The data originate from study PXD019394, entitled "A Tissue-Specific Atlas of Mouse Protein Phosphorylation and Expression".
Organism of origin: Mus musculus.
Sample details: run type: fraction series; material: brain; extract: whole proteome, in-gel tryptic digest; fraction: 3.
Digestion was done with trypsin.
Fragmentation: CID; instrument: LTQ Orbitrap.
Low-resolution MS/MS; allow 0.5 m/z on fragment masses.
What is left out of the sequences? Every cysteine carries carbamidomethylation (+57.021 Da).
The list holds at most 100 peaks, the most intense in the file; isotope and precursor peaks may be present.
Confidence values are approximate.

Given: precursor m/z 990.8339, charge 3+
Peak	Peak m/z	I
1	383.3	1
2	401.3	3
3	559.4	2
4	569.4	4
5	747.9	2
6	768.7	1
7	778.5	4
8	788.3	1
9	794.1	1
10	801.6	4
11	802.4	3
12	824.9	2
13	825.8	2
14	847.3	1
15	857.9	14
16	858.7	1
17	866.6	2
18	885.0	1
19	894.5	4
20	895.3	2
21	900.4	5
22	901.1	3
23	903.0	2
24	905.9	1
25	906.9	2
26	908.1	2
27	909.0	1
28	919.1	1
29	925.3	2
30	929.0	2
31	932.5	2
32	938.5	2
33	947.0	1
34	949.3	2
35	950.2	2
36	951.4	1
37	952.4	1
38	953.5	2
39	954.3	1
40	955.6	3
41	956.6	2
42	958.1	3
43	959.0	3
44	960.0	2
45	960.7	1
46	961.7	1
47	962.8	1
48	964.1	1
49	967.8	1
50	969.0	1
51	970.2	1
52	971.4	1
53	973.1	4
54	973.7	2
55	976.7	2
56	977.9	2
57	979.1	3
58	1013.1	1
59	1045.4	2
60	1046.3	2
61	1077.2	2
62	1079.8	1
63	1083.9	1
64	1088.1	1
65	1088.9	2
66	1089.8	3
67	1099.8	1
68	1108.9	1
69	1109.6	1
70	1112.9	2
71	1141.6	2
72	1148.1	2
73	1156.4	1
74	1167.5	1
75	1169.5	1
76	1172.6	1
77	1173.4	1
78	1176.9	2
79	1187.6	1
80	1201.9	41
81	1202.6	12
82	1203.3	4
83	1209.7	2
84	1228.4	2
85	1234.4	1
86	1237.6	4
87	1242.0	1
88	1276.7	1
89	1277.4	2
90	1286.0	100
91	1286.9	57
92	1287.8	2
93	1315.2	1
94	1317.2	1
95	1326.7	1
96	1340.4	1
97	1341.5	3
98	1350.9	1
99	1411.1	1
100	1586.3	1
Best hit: SLAQHIPGPGSIEGMKGAAGGVMGELTRAR, carrying a sodium ion in place of a proton (+21.982 Da) at an undetermined site (65%)
Neutral mass: 2969.480 Da
Marked peaks: y26++ at 1286.0, y27+++ at 900.4, b16++ at 802.4, y18++ at 906.9, b18++ at 866.6